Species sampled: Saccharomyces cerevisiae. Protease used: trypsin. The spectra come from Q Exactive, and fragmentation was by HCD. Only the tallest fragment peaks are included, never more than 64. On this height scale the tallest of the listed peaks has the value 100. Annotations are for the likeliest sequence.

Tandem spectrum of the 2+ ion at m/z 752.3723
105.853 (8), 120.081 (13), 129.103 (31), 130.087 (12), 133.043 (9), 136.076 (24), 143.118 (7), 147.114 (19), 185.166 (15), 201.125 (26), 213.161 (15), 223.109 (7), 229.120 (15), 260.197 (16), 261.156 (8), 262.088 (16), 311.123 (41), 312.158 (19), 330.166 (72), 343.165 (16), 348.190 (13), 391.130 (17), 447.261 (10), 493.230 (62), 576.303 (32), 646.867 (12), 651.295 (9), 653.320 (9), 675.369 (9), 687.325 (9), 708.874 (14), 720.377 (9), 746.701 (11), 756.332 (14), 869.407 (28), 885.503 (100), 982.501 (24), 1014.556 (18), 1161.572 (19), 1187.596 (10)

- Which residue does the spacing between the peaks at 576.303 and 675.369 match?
  The gap comes to 99.066. The residue that fits is valine (V), residue mass 99.068.

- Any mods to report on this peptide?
  Yes. What should be reported: oxidation on M4.

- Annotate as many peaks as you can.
  y_8 = 885.503, y_5 = 576.303, y_1-H2O = 129.103, a_2 = 201.125, y_1 = 147.114, y_10 = 1161.572, y_9 = 1014.556, internal NM[Oxidation]E = 391.130, b_3 = 343.165, b_2 = 229.120, y_3 = 348.190, y_1-NH3 = 130.087, y_4 = 447.261, precursor-CH4SO^2 = 720.377, y_6 = 675.369

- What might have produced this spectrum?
  DLNM[Oxidation]EPLVEVNSK
Posterior probability: 0.99
Not ruled out: none found

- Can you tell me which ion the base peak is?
  The peak at m/z 885.503 is y_8: the last 8 residues (PLVEVNSK), charge 1+.

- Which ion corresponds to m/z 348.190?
  m/z 348.190, ion y_3, the last 3 residues (NSK), charge 1+.